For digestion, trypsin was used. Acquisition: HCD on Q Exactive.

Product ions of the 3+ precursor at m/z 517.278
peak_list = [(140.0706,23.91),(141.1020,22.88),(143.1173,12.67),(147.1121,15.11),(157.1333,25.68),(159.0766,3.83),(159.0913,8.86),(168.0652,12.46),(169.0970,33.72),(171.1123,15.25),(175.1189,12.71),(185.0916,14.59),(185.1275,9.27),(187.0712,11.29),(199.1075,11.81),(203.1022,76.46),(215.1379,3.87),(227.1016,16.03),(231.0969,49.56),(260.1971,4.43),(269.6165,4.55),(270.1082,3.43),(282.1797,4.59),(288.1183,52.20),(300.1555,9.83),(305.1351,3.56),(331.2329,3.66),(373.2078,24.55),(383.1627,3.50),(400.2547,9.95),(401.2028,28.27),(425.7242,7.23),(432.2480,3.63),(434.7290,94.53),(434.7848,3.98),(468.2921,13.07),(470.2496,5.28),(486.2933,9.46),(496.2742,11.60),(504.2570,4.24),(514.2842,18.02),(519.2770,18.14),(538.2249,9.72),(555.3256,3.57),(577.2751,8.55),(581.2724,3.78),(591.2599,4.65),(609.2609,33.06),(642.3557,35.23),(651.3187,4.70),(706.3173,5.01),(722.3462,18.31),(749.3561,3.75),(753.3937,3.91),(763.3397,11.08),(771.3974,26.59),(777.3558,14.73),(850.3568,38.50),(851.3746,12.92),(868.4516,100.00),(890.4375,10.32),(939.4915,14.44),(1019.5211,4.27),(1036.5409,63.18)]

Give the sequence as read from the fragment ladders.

The neutral mass is 1548.812 Da for the 3+ precursor at m/z 517.278.

We read the y series from the C-terminus, starting from water plus a proton (19.018):
y1 147.1121: +128.0943 = K
y2 260.1971: +113.0850 = L/I
y3 331.2329: +71.0358 = A
y4 468.2921: +137.0592 = H
y5 555.3256: +87.0335 = S
y6 642.3557: +87.0301 = S
y7 771.3974: +129.0417 = E
y8 868.4516: +97.0542 = P
y9 939.4915: +71.0399 = A
y10 1036.5409: +97.0494 = P
Last y ion to whole peptide (MH+): 513.28 = a stretch of undetermined residues

b-ion series, N-terminus onward, starting at 1.007 (a proton):
b2 231.0969: +230.0896 = a gap that may be E + T, or M + V (this step gives no order)
b3 288.1183: +57.0214 = G
b4 401.2028: +113.0845 = L/I
b5 514.2842: +113.0814 = L/I

The steps fix [230.0896]GLLPAPESSHALK, where a mass stands for residues that they leave open. Any L could be I.

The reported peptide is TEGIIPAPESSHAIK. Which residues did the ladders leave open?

- TE: calculated 230.090, observed 230.0896
Total: 1548.815 Da calculated, 1548.812 Da from the precursor.

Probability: 99%
Peak annotations: 868.4516 y8 | 434.7290 y8++ | 203.1022 a2 | 1036.5409 y10 | 288.1183 b3 | 231.0969 b2 | 642.3557 y6 | 169.0970 PA internal | 609.2609 PESSHA internal | 401.2028 b4 | 771.3974 y7 | 157.1333 AI-CO internal | 373.2078 a4 | 141.1020 PA-CO internal | 514.2842 b5 | 227.1016 PE internal | 171.1123 GI internal | 147.1121 y1 | 939.4915 y9 | 468.2921 y4 | 143.1173 GI-CO internal | 199.1075 PE-CO internal | 496.2742 b5-H2O | 187.0712 EG internal | 300.1555 EGI internal | 538.2249 PESSH internal | 486.2933 a5 | 185.1275 AI internal | 425.7242 y8-H2O++ | 470.2496 y9++ | 282.1797 IPA internal | 260.1971 y2 | 1019.5211 y10-NH3 | 753.3937 y7-H2O | 159.0766 EG-CO internal | 331.2329 y3 | 555.3256 y5 | 270.1082 b3-H2O